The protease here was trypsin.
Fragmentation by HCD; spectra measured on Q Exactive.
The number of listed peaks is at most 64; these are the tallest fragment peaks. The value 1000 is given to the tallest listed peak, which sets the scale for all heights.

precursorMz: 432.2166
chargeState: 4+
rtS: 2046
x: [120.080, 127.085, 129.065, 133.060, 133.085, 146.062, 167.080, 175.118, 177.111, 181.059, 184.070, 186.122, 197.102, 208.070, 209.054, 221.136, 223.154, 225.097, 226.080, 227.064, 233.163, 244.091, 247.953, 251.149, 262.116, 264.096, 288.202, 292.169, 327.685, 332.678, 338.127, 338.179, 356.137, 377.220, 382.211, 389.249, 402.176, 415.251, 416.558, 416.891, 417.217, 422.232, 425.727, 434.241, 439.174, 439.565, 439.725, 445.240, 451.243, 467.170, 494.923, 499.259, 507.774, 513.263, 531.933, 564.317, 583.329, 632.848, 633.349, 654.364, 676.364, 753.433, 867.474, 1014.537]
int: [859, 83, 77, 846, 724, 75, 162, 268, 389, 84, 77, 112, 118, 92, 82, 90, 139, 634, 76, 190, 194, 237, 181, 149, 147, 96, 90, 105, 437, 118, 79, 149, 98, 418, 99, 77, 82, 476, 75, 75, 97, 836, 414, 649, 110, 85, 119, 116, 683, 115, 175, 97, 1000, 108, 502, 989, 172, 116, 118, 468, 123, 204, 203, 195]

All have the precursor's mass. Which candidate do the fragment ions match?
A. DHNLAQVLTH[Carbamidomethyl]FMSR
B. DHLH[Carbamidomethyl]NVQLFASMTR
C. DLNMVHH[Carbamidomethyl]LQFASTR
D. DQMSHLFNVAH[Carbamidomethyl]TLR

D; DQMSHLFNVAH[Carbamidomethyl]TLR. Counting the matched b and y ions gives 3 for A, 1 for B, 2 for C and 20 for D.

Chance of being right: 90%
Marked peaks:
120.080	imm. F
175.118	y1
186.122	y3-H2O 2+
197.102	int. SH-CO
223.154	int. HL-CO
225.097	int. SH
226.080	b2-H2O
227.064	b2-NH3
244.091	b2
251.149	int. HL
262.116	int. FN
288.202	y2
292.169	y4 2+
327.685	y5 2+
338.127	int. MSH-H2O
338.179	int. SHL
356.137	int. MSH
377.220	y6 2+
389.249	y3
422.232	y10 3+
425.727	y7-NH3 2+
434.241	y7 2+
451.243	y11 3+
494.923	y12 3+
499.259	y8-NH3 2+
507.774	y8 2+
564.317	y9 2+
583.329	y4
632.848	y10 2+
633.349	y10 2+ M+1
654.364	y5
676.364	y11 2+
753.433	y6
867.474	y7
1014.537	y8